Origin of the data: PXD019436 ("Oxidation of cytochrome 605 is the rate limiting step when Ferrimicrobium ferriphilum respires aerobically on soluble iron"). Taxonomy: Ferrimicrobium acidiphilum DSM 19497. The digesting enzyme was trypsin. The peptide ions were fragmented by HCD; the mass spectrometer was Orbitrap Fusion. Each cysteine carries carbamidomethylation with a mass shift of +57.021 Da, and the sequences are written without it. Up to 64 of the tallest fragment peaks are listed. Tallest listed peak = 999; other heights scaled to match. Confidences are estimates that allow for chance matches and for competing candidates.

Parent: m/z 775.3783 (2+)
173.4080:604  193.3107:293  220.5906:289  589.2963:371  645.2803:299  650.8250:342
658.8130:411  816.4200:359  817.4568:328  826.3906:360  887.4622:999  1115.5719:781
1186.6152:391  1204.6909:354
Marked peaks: 589.2963: y5, 816.4200: y7, 887.4622: y8, 1115.5719: y10, 1186.6152: y11
Interpretation: SFEADLAVQGLDER
Chance of being right: 90%
PTMs: none
Molecular formula: C66H104N18O25
Error: +0.0 ppm
Explained intensity: 47%
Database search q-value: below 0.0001
Protein's organism: Ferrimicrobium acidiphilum
Measured neutral mass: 1548.742 Da